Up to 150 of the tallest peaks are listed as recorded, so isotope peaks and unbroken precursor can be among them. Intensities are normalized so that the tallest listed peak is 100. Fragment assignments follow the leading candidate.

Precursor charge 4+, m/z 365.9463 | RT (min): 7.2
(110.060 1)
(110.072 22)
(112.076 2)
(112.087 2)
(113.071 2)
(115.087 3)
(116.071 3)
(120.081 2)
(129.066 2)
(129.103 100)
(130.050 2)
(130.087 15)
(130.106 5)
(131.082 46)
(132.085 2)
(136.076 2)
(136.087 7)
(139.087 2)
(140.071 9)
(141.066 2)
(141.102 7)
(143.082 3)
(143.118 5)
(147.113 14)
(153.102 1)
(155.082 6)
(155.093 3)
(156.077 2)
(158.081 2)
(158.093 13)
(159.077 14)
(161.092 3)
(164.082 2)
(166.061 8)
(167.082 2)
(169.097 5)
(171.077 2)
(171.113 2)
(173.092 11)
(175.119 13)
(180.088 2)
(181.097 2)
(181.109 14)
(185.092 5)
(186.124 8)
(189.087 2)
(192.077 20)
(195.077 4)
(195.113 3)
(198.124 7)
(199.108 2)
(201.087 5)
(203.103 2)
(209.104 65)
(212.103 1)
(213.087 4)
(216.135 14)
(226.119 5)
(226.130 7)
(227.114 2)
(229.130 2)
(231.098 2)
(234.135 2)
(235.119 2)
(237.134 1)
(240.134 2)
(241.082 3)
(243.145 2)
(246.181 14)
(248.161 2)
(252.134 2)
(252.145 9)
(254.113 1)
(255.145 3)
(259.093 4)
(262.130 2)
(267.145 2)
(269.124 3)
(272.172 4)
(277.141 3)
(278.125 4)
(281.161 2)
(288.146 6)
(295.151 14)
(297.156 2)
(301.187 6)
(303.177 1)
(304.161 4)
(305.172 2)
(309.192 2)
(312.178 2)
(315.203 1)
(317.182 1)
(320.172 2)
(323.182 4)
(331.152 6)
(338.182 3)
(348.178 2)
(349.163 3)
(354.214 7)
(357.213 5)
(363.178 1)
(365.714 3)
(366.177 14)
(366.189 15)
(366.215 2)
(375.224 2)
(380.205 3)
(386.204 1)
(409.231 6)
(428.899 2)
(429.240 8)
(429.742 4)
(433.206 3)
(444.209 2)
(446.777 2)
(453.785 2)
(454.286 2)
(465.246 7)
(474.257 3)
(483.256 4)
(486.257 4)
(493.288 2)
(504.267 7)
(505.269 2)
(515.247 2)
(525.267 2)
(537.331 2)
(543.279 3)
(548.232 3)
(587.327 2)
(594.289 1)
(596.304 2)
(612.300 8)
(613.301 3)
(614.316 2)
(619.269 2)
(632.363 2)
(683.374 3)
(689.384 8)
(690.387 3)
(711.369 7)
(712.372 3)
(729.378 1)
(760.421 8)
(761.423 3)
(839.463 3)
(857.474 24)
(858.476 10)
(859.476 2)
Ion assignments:
147.113	y1 +K
246.181	y2 +V
375.224	y3 +E
504.267	y4 +E
632.363	y5 +K
689.384	y6 +G
760.421	y7 +A
857.474	y8 +P
429.240	y8^2+
493.288	y9^2+ +K
587.327	y11^2+ +TS
159.077	b2 +SA
129.103	y1-H2O
130.087	y1-NH3
357.213	y3-H2O
486.257	y4-H2O
839.463	y8-H2O
141.066	b2-H2O
131.082	a2
226.119	int PAG
317.182	int TSK
354.214	int KPAG
386.204	int AGKE
444.209	int GKEE
483.256	int PAGKE
612.300	int PAGKEE
130.106	y1-H2O iso1
132.085	a2 iso1
429.742	y8^2+ iso1
505.269	y4 iso1
613.301	int PAGKEE iso1
690.387	y6 iso1
761.423	y7 iso1
858.476	y8 iso1
859.476	y8 iso2
Proposed peptide: SAETSKPAGKEEVK (very high)
PTMs: none
Theoretical neutral mass: 1459.7518 Da
Precursor error: +2.9 ppm
Matched intensity: 39%
From protein: Myosin light chain kinase, smooth muscle (Mylk, Q6PDN3)
Observed mass: 1459.756 Da
Order not shown by the fragments: S1-A2, T4-S5

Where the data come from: Organism: Mus musculus. Recorded for this sample: strain: C57BL/6J; material: isolated lung alveolar type 2 cells; genotype: Sftpc I73T knock-in (I73T/CreERT). Protease for the digest: trypsin. Precursors were fragmented using HCD; instrument: Q Exactive HF.